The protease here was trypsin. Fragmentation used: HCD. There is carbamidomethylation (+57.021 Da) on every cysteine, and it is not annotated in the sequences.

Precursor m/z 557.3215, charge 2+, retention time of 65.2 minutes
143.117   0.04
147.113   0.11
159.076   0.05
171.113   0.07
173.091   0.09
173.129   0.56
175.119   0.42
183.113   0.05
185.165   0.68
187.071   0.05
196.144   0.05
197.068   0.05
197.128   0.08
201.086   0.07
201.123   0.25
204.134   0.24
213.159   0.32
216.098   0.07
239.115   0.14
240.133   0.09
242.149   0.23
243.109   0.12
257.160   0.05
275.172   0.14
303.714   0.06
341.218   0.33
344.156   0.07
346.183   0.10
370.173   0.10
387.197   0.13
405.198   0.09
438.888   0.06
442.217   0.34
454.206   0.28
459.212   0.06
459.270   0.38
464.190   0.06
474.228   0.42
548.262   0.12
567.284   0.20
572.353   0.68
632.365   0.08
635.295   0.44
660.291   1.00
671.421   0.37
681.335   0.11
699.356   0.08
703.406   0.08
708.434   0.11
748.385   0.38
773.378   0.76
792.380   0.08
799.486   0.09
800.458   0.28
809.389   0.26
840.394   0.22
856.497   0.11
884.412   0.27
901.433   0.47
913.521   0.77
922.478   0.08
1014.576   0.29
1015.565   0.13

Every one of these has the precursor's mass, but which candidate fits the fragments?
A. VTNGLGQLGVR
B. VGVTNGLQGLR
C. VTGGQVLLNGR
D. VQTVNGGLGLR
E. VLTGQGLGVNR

C (VTGGQVLLNGR).

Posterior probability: 99%
Annotation: y1 = 175.12; y3 = 346.18; y4 = 459.27; y5 = 572.35; y6 = 671.42; y7 = 799.49; y8 = 856.50; y9 = 913.52; y10 = 1014.58; b2 = 201.12; b2-18 = 183.11; b3-18 = 240.13; a2 = 173.13; int. TGG = 216.10; int. GGQ = 243.11; int. QVL = 341.22; int. TGGQ = 344.16
Probable second peptide in the scan: THSQINQILSSGEAGK, charge 3, m/z 557.29; its peaks: y1 = 147.11; y2 = 204.13; b2 = 239.12; y3 = 275.17; b4 = 454.21; b6 = 681.34; y8 = 748.39; b7 = 809.39; b8 = 922.48